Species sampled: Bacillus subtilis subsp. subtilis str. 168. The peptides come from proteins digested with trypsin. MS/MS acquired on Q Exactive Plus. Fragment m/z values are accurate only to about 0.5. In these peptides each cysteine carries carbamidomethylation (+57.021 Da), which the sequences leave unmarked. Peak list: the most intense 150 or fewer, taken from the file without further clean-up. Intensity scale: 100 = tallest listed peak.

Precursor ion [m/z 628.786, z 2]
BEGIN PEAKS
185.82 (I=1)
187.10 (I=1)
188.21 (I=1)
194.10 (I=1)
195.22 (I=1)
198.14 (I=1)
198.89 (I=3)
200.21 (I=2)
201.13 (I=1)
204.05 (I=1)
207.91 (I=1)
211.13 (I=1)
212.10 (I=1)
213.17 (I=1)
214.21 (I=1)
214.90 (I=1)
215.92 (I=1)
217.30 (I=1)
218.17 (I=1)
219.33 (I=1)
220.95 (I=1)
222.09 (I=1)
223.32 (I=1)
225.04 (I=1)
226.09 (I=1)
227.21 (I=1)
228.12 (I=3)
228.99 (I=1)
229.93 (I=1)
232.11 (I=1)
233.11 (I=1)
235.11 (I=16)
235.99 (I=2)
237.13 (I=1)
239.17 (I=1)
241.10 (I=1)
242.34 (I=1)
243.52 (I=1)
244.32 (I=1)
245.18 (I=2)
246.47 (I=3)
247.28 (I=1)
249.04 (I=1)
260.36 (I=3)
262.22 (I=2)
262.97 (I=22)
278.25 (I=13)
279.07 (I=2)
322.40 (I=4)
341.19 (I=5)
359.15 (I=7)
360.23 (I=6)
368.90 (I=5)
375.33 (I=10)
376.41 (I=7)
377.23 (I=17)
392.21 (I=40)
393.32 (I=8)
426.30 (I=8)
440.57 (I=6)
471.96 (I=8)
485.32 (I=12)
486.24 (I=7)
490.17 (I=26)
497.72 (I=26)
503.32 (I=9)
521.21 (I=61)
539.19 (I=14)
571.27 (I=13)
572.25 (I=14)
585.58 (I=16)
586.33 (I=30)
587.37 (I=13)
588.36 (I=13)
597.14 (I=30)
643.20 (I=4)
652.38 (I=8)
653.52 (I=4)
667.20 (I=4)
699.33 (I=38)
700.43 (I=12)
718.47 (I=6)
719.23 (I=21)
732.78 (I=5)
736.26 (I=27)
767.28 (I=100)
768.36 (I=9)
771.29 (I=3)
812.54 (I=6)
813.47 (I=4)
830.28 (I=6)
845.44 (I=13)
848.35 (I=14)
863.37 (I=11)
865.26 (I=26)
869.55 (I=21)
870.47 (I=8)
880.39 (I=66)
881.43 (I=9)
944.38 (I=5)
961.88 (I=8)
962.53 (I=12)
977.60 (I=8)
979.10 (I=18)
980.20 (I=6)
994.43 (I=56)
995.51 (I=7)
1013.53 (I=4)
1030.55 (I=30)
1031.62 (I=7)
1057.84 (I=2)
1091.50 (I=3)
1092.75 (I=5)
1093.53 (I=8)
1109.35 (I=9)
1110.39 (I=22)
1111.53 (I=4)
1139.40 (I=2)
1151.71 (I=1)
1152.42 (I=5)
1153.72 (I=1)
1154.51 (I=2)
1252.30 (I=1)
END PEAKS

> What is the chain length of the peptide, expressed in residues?
It has 10 residues.

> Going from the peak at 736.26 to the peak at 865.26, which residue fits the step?
They sit 129.00 apart, and that matches glutamate (E) (residue mass 129.04).

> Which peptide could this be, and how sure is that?
DFNLM(+15.99)VENMK (99%)

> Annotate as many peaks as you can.
767.28 y(6) | 880.39 y(7) | 521.21 y(4) | 994.43 y(8) | 392.21 y(3) | 736.26 b(6) | 865.26 b(7) | 490.17 b(4) | 497.72 y(8)++ | 1110.39 b(9) | 262.97 b(2) | 719.23 b(6)-NH3 | 377.23 b(3) | 235.11 a(2) | 848.35 b(7)-NH3 | 571.27 y(9)++ | 278.25 y(2) | 863.37 y(7)-NH3 | 768.36 y(6) isotope | 881.43 y(7) isotope | 393.32 y(3) isotope | 995.51 y(8) isotope | 359.15 b(3)-H2O | 440.57 y(7)++ | 1111.53 b(9) isotope

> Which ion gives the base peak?
Ion: y(6). m/z: 767.28. Corresponds to the last 6 residues (MVENMK), charge 1+.

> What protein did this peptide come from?
Methyl-accepting chemotaxis protein McpC (mcpC, P54576), residues 337 to 346.

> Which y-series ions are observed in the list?
y2, y3, y4, y6, y7, y8 and y9.

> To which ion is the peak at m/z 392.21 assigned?
You are looking at y(3) at m/z 392.21, which corresponds to the last 3 residues (NMK), charge 1+.